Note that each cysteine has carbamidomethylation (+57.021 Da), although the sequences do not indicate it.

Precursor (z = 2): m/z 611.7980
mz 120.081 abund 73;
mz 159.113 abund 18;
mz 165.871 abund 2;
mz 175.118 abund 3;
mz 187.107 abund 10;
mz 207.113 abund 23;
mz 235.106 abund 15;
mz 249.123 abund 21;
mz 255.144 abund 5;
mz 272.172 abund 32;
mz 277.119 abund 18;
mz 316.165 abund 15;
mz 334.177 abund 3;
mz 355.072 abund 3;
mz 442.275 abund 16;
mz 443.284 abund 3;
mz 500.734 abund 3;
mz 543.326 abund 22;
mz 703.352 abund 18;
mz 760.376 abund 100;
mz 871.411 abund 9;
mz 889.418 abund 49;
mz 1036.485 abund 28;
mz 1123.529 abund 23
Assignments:
120.081 → imm(F)
159.113 → a2
175.118 → y1
187.107 → b2
207.113 → SF-CO internal
235.106 → SF internal
249.123 → FE-CO internal
255.144 → y2-NH3
272.172 → y2
277.119 → FE internal
316.165 → b3-H2O
334.177 → b3
442.275 → y4
543.326 → y5
703.352 → y6
760.376 → y7
871.411 → y8-H2O
889.418 → y8
1036.485 → y9
1123.529 → y10
Sequence: VSFEGCTGLPR
Posterior probability: 99%
Modified residues: only the fixed ones; Formula: C52H83N15O17S

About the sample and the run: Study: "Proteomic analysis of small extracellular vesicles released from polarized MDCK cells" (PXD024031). In terms of species, the sample is from Canis lupus familiaris. The sample: strain: MDCK; material: small extracellular vesicles (100,000 g pellet) from conditioned medium; medium: culture medium without fetal bovine serum. Proteolysis: trypsin. Note that the instrument was Q Exactive.